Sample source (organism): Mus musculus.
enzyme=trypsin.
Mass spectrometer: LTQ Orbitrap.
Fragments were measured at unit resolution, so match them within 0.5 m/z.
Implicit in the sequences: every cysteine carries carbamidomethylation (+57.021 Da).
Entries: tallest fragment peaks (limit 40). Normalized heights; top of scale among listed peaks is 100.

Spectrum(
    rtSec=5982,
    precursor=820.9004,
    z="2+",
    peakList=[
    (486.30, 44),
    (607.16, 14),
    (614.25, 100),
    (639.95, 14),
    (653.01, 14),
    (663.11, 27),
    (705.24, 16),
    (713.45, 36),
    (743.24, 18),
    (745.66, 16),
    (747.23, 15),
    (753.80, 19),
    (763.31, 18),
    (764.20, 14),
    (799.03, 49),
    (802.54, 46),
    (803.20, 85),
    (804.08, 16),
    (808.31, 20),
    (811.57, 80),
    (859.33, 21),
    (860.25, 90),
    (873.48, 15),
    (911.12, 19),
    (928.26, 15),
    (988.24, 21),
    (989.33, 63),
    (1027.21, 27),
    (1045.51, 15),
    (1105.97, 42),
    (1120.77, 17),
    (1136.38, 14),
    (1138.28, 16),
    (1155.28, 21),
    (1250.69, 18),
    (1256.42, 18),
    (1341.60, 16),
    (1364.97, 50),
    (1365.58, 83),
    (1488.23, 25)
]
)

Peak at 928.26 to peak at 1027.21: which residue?
Taking the difference yields 98.95, in agreement with valine (V), residue mass 99.07.

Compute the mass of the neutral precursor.
Evaluating 2 × (m/z − 1.00728) gives 1639.786 Da.

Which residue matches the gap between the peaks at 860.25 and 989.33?
The observed gap, 129.08, agrees with the residue mass of glutamate (E), 129.04.

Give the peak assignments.
486.30 y3 +WFK[Label:13C(6)]; 614.25 y4 +Q; 713.45 y5 +V; 860.25 y6 +F; 989.33 y7 +E; 1136.38 y8 +F; 1250.69 y9 +N; 1365.58 y10 +D; 747.23 y11²⁺ +Q; 928.26 b7; 1027.21 b8 +V; 1155.28 b9 +Q; 1341.60 b10 +W; 763.31 b6-H2O; 911.12 b7-NH3; 1138.28 b9-NH3; 811.57 prec-H2O²⁺

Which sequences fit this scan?
FQDNFEFVQWFK[Label:13C(6)]
Estimated probability: 99%

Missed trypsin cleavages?
None were missed.

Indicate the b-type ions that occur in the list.
b7, b8, b9 and b10.

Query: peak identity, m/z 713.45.
m/z 713.45 corresponds to y5, i.e. the last 5 residues (VQWFK), charge 1+.